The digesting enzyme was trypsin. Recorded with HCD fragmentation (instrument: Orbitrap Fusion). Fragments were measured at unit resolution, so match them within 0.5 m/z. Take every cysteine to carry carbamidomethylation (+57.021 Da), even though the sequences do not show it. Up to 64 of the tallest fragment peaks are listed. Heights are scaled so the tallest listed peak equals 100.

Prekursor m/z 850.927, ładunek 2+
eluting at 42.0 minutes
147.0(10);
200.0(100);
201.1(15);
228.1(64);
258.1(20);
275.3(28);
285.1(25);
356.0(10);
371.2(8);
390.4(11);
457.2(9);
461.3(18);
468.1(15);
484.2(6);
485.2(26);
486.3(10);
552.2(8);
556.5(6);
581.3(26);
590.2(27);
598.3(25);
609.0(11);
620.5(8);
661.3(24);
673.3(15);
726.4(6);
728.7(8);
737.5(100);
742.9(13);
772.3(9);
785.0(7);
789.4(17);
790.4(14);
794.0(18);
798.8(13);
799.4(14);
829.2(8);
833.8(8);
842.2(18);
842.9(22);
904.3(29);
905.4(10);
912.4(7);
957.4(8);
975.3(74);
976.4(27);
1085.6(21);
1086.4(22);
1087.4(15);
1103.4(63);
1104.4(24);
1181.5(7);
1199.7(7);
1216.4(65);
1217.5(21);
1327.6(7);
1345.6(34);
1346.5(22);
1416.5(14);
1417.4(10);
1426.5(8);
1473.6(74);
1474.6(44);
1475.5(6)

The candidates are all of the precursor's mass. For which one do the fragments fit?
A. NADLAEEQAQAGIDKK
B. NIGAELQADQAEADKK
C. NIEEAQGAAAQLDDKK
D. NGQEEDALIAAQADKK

B
Compare the matched b and y ions: 10 for A, 27 for B, 9 for C and 8 for D.

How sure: 99%
Identified fragments: 147.0 y1, 275.3 y2, 461.3 y4, 590.2 y5, 661.3 y6, 789.4 y7, 904.3 y8, 975.3 y9, 1103.4 y10, 552.2 y10²⁺, 1216.4 y11, 609.0 y11²⁺, 1345.6 y12, 673.3 y12²⁺, 1416.5 y13, 1473.6 y14, 737.5 y14²⁺, 794.0 y15²⁺, 228.1 b2, 285.1 b3, 356.0 b4, 485.2 b5, 598.3 b6, 726.4 b7, 912.4 b9, 1426.5 b14, 258.1 y2-NH3, 772.3 y7-NH3, 957.4 y9-H2O, 1086.4 y10-NH3, 1199.7 y11-NH3, 1327.6 y12-H2O, 785.0 y15-H2O²⁺, 468.1 b5-NH3, 581.3 b6-NH3, 200.0 a2, 457.2 a5, 842.2 prec-H2O²⁺, 486.3 b5+i, 905.4 y8+i, 976.4 y9+i, 1087.4 y10-NH3+i, 1104.4 y10+i, 1217.5 y11+i, 1346.5 y12+i, 1417.4 y13+i, 1474.6 y14+i